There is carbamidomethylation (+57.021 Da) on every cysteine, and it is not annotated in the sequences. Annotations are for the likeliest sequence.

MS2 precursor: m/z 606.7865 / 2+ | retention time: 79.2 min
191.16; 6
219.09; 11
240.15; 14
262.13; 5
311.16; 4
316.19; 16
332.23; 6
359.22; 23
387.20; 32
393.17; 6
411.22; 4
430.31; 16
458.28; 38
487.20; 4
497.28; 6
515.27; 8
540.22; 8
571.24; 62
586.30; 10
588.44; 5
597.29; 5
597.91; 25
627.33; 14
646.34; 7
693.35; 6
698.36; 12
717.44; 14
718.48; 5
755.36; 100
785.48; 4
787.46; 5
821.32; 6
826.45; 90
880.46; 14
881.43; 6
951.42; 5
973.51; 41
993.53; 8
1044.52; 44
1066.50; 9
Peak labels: b3 at 240.15; y2 at 262.13; a4 at 359.22; b4 at 387.20; y3 at 393.17; a5 at 430.31; b5 at 458.28; b6-H2O at 497.28; b6 at 515.27; y4 at 540.22; y11++ at 571.24; b7 at 586.30; precursor-H2O++ at 597.91; y5 at 627.33; y6 at 698.36; y7 at 755.36; y8 at 826.45; b10 at 951.42; y9 at 973.51; y10 at 1044.52; b11 at 1066.50
Possible peptides: {"APAFAGASFMDK": "99%"}
Precursor error: -5.0 ppm; Matched intensity: 81%; Organism: Prymnesium parvum; Measured neutral mass: 1211.558 Da

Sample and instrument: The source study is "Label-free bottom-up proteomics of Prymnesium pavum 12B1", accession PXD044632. Organism of origin: Prymnesium parvum. Experimental condition: strain: 12B1; material: lyophilized cell pellet; extract: tryptic peptides (urea/SDS lysate). The digestion used trypsin. The instrument was Orbitrap Fusion, and the fragmentation method was CID. Fragments were measured at unit resolution, so match them within 0.5 m/z.